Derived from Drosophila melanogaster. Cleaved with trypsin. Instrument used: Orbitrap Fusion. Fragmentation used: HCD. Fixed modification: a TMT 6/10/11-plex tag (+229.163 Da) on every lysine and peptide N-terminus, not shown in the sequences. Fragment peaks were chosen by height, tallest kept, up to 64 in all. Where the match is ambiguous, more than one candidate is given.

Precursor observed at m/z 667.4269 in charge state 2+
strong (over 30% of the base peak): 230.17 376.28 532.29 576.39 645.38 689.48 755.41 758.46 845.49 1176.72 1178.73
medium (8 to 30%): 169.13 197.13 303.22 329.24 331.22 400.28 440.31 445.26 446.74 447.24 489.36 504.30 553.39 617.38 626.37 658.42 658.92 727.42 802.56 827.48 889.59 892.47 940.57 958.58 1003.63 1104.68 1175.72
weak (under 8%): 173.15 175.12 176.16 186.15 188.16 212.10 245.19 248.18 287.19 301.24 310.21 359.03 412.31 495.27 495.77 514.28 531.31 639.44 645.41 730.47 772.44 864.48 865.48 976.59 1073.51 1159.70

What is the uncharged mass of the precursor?
It is 1332.839 Da, since (m/z − 1.00728) × 2 gives that value.

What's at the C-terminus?
Lysine (K)

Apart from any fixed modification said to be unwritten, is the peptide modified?
No, there is none to report.

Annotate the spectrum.
tag ion 230.17; a1 303.22; b1 331.22; y1 376.28; b2 445.26; y2 489.36; a3 504.30; b3-H2O 514.28; b3 532.29; y3 576.39; a4 617.38; b4 645.38; prec-H2O 2+ 658.42; prec-NH3 2+ 658.92; y4 689.48; a5 730.47; b5 758.46; y5 802.56; b6-H2O 827.48; b6 845.49; y6 889.59; b7-H2O 940.57; b7 958.58; y7 1003.63

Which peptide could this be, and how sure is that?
{"TNSLLSIK": "99%"}